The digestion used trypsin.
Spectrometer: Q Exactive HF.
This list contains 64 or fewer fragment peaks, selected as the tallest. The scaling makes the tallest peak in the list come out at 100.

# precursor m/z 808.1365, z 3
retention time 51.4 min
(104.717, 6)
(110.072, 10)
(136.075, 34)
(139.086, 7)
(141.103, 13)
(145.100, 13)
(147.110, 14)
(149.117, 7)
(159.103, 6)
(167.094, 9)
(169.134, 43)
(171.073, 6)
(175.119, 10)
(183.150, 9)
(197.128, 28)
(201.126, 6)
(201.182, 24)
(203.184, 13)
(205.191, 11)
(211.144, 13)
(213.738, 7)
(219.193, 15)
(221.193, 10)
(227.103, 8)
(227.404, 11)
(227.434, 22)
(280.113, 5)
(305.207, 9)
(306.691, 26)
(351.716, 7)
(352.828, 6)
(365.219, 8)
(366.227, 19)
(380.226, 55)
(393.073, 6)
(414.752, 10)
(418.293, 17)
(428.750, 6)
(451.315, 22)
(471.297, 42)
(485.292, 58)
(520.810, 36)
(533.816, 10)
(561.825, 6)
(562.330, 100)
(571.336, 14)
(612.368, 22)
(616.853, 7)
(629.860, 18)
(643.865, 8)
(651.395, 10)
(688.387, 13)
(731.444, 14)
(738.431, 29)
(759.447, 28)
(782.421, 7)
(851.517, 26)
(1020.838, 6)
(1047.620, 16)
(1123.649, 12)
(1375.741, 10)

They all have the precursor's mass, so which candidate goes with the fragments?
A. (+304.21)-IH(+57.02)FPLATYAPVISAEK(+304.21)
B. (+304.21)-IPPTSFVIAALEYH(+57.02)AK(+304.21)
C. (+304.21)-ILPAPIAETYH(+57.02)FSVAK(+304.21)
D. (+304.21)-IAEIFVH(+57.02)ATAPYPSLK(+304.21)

Candidate A, (+304.21)-IH(+57.02)FPLATYAPVISAEK(+304.21). The matched b and y ions number 16 for A, 3 for B, 2 for C and 2 for D.

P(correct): 0.90
Peaks accounted for:
- 110.072: immonium H
- 136.075: immonium Y
- 169.134: PV-CO internal
- 183.150: PL-CO internal
- 197.128: PV internal
- 211.144: PL internal
- 306.691: b2 2+
- 380.226: b3 2+
- 418.293: b1
- 428.750: b4 2+
- 451.315: y1
- 485.292: b5 2+
- 520.810: b6 2+
- 562.330: b7-H2O 2+
- 571.336: b7 2+
- 612.368: b2
- 643.865: b8-H2O 2+
- 651.395: y3
- 688.387: b9 2+
- 731.444: a3
- 738.431: y4
- 759.447: b3
- 851.517: y5
- 1047.620: y7
- 1123.649: b7-H2O
- 1375.741: b9